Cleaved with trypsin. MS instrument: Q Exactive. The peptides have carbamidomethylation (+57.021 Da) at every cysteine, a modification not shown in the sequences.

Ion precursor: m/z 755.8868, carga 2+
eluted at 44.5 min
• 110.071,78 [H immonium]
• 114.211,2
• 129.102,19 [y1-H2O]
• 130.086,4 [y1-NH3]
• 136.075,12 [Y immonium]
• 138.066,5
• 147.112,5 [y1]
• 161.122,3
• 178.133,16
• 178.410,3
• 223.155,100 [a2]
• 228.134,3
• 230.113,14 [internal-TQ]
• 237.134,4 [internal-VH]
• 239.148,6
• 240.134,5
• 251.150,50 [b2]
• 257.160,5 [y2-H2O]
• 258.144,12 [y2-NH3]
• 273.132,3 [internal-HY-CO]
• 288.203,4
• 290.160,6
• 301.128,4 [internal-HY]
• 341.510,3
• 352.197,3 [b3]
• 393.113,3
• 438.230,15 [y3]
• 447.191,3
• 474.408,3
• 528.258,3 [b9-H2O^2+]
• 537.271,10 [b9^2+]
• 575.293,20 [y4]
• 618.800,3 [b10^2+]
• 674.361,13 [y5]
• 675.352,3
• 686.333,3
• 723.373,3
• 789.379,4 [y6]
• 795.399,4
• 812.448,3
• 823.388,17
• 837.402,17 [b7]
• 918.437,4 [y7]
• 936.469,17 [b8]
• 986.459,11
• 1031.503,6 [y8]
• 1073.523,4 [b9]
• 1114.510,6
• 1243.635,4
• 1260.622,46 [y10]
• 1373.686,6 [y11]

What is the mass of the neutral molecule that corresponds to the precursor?
Neutral mass = 2 × (m/z − 1.00728) = 1509.759 Da.

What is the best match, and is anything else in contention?
HITQLEDVHYQK
Assignment confidence: 99%

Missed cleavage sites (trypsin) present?
Missed cleavages: none.

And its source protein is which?
PrlC (MEDL_1095, A0A8S3PS05), residues 100 to 111.

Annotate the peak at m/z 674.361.
m/z 674.361 is y5: the last 5 residues (VHYQK), charge 1+.